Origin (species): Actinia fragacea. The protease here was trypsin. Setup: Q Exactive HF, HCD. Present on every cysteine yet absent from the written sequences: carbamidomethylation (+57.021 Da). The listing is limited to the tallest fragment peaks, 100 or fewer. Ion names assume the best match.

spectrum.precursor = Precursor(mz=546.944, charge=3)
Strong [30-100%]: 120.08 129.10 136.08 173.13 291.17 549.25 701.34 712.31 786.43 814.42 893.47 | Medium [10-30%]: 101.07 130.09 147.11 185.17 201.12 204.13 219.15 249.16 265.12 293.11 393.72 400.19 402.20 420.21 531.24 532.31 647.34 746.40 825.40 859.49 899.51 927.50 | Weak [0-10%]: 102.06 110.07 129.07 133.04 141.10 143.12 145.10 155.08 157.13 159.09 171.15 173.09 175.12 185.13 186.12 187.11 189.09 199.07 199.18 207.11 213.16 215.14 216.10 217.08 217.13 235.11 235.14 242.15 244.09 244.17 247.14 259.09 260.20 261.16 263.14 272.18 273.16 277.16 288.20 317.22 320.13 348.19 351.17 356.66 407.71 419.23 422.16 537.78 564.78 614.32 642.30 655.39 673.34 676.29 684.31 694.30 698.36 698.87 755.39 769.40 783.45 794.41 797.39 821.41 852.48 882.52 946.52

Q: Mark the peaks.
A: y1 at 147.11, y2 at 204.13, y3 at 291.17, y4 at 420.21, y5 at 549.25, y6 at 712.31, y6++ at 356.66, y7 at 825.40, y12++ at 698.36, b2 at 244.09, b3 at 400.19, b6 at 701.34, b6++ at 351.17, b7 at 814.42, b7++ at 407.71, b8 at 927.50, y1-H2O at 129.10, y1-NH3 at 130.09, y2-H2O at 186.12, y2-NH3 at 187.11, y3-H2O at 273.16, y4-H2O at 402.20, y5-H2O at 531.24, y6-H2O at 694.30, b6-NH3 at 684.31, b7-NH3 at 797.39, a2 at 216.10, a6 at 673.34, a7 at 786.43, a8 at 899.51, int. ES-CO at 189.09, int. ES-H2O at 199.07, int. ES at 217.08, int. IY-CO at 249.16, int. EE at 259.09, int. YE-CO at 265.12, int. IY at 277.16, int. YE at 293.11, int. YEE at 422.16, imm(E) at 102.06, imm(F) at 120.08, imm(Y) at 136.08, y12++ iso1 at 698.87

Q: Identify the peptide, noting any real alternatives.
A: {"NERPFGLIYEESGK": 0.99}